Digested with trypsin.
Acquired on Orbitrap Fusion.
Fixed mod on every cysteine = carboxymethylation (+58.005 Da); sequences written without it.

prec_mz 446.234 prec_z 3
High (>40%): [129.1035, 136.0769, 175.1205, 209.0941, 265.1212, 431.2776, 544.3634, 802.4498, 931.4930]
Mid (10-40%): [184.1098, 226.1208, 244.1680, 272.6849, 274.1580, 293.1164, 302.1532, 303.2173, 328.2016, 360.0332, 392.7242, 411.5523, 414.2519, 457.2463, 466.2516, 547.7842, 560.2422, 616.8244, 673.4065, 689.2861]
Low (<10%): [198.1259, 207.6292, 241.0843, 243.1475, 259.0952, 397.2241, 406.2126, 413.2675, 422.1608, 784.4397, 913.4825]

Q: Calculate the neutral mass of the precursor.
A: (m/z − 1.00728) × 3 = 1335.680 Da.

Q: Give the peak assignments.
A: {"175.12": "y1", "303.22": "y2", "431.28": "y3", "544.36": "y4", "272.68": "y4++", "673.41": "y5", "802.45": "y6", "931.49": "y7", "466.25": "y7++", "547.78": "y8++", "243.15": "b2", "406.21": "b3", "413.27": "y3-H2O", "414.25": "y3-NH3", "207.63": "y3-NH3++", "328.20": "y5-H2O++", "784.44": "y6-H2O", "392.72": "y6-H2O++", "913.48": "y7-H2O", "457.25": "y7-H2O++", "226.12": "b2-NH3", "241.08": "int EE-H2O", "259.10": "int EE", "265.12": "int YE-CO", "293.12": "int YE", "422.16": "int YEE", "136.08": "immonium Y"}

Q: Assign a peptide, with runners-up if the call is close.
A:
* NKYEEEIQKR 0.99